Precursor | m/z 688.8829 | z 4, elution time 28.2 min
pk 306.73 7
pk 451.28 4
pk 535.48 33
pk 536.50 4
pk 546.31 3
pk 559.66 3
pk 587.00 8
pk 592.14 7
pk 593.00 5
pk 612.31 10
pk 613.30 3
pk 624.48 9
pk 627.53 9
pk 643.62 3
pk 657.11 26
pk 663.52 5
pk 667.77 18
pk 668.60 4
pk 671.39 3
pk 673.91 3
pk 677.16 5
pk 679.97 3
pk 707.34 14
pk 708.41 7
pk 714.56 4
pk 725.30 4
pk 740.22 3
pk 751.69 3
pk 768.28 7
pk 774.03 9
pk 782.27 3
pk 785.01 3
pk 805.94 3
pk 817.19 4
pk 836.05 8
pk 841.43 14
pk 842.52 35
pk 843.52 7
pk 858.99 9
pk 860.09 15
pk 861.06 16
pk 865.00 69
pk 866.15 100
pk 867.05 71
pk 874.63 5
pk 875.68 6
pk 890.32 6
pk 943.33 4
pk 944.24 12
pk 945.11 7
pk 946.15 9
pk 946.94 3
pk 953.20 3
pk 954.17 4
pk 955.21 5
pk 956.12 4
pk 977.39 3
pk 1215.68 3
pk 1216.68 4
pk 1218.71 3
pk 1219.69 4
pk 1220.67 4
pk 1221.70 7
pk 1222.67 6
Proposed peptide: (+304.21)-ETGDGK(+304.21)ENEDGK(+304.21)EK(+304.21) (99%)
Mods: a TMTpro tag on the N-terminus, a TMTpro tag on K6, a TMTpro tag on K12 and a TMTpro tag on K14
Molecular formula: C92[13C]28H198N22[15N]8O41
Calculated mass: 2751.5033 Da
Mass error: -0.3 ppm
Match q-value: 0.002
Protein match: High mobility group nucleosome-binding domain-containing protein 5 (HMGN5, P82970)
Protein positions: 204-217
Measured neutral mass: 2751.502 Da
Order not shown by the fragments: T2-D4, G5-E7, N8-E9, G11-E13
Assigned peaks:
y(1): 451.28
y(7) 2+: 714.56
y(13) 3+: 774.03
b(4): 707.34
b(7) 2+: 663.52
b(9) 2+: 785.01
b(10) 2+: 842.52
b(2) or y(4) 2+: 535.48
b(4) isotope: 708.41

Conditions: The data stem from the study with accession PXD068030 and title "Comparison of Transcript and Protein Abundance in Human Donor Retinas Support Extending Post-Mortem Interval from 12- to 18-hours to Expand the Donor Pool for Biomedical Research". Taxon: Homo sapiens. Sample details: material: retina (macular punch inferior to fovea); mixed in multiplex: post-mortem interval 12 h and 18 h, 7 donors; fraction: high pH fraction 24% acetonitrile. The proteins had been digested by trypsin. Run on Orbitrap Eclipse, fragmented with CID. Expect fragment mass errors of up to 0.5 m/z.